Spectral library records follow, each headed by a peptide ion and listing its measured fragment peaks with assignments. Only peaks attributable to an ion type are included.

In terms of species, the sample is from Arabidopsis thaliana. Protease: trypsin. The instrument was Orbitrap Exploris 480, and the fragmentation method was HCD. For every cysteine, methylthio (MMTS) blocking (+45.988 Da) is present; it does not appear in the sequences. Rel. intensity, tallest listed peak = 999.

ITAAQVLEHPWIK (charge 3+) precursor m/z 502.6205
129.103 664 y1-H2O
130.087 212 y1-NH3
143.082 262 int. AA
145.097 280 int. TA-CO
147.113 500 y1
173.092 487 int. TA
187.145 822 a2
197.129 283 b2-H2O
200.104 397 int. AQ
215.140 477 b2
244.130 130 int. TAA
260.198 189 y2
268.166 115 b3-H2O
271.141 386 int. AAQ
284.140 210 int. PW
299.173 115 int. AQV
372.189 194 int. TAAQ
446.278 144 y3
543.330 999 y4
566.815 490 y9-NH3^2
610.845 241 y10^2
646.364 180 y11^2
680.390 296 y5
696.888 130 y12^2
809.433 400 y6
922.517 903 y7
1021.584 593 y8
1132.625 150 y9-NH3
1149.644 187 y9
1220.678 103 y10
Posterior probability: 99%

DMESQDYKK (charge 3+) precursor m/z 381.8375
129.102 981 y1-H2O
130.087 228 y1-NH3
136.076 215 imm. Y
147.113 394 y1
219.080 999 a2
219.639 339 y3^2
247.075 115 b2
275.207 232 y2
331.126 129 int. SQD
332.669 263 y5-NH3^2
384.699 181 y6^2
438.273 240 y3
440.215 479 y7-H2O^2
553.298 335 y4
664.328 155 y5-NH3
681.356 135 y5
768.391 179 y6
Posterior probability: 99%

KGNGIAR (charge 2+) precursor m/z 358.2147
175.119 78 y1
246.157 25 y2
342.178 30 int. GNGI
570.300 50 y6-NH3
587.327 999 y6
Posterior probability: 95%